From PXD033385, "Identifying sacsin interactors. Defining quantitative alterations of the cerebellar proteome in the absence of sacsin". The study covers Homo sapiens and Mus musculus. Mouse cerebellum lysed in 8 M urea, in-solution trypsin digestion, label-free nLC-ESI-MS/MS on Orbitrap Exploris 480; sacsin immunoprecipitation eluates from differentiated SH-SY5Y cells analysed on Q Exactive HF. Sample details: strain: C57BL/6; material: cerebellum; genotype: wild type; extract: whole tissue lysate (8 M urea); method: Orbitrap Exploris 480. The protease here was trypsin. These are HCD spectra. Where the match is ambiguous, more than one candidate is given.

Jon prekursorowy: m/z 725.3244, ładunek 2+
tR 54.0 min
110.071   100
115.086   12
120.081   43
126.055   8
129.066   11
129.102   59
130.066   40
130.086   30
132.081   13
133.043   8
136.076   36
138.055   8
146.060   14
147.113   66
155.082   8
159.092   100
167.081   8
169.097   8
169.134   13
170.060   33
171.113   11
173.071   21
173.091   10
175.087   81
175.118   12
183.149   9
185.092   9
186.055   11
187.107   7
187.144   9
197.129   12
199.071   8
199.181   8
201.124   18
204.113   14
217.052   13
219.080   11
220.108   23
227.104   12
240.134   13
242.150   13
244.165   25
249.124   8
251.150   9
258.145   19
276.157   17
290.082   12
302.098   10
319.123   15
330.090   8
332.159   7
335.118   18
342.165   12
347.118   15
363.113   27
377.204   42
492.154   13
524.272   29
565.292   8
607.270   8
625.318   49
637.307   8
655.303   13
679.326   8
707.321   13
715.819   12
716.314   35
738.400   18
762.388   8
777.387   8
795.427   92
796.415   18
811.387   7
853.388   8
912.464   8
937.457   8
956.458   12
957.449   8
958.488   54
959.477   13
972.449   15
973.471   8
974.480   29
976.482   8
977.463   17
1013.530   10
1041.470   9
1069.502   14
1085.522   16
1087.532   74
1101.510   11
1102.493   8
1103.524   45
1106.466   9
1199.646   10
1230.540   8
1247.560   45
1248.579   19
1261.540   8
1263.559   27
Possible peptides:
#1 W[Oxidation]C[Carbamidomethyl]EYGLTFTEK (confidence 0.25)
#2 something unlisted (confidence 0.75)
Measured neutral mass: 1448.634 Da
Annotated peaks:
ion	m/z
y1+	147.113
y2+	276.157
y3+	377.204
y4+	524.272
y5+	625.318
y6+	738.400
y7+	795.427
y8+	958.488
y9+	1087.532
y10+	1247.560
b2+	363.113
b3+	492.154
y1-H2O+	129.102
y1-NH3+	130.086
y2-H2O+	258.145
y10-NH3+	1230.540
a1+	175.087
a2+	335.118
prec-H2O++	716.314
int(GL)	171.113
int(TF)	249.124
int(C[Carbamidomethyl]E)	290.082
F immonium	120.081
C(cam) immonium	133.043
Y immonium	136.076
W immonium	159.092